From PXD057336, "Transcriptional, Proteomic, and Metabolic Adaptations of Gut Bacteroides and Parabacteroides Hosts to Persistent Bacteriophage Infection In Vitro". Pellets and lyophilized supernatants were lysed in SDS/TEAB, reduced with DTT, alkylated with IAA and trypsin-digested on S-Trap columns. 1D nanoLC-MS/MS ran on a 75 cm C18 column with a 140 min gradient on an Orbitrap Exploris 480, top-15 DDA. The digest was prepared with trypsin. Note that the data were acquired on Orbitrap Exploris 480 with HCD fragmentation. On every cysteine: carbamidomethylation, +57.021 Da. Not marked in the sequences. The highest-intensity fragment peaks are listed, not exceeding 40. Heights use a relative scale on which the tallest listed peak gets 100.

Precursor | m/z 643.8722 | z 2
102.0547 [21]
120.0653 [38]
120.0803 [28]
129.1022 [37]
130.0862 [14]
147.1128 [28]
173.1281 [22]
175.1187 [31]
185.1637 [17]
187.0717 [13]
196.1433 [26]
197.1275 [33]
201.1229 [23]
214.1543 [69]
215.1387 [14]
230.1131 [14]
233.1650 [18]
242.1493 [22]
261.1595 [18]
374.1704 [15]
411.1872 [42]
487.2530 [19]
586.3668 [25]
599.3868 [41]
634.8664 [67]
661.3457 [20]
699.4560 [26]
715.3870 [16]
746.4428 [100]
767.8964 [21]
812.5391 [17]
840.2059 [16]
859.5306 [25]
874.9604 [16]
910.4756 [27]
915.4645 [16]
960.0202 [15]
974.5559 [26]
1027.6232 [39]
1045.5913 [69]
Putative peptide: QIADLPFELLK (near certain)
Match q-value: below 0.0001
Protein match: Carbamoyl-phosphate synthase (Glutamine-hydrolyzing) large subunit (carB, A0AAQ0LPE1)
Taxon: Bacteroides intestinalis
Stretches of unproven order: Q1-I2, P6-L10
Labelled peaks:
147.1128	y1 +K
746.4428	y6
859.5306	y7 +L
974.5559	y8 +D
1045.5913	y9 +A
242.1493	b2 +QI
129.1022	y1-H2O
130.0862	y1-NH3
411.1872	b4-NH3
214.1543	a2
634.8664	parent-H2O++
187.0717	internal-AD
374.1704	internal-PFE
487.2530	internal-LPFE
102.0547	Imm-E
120.0803	Imm-F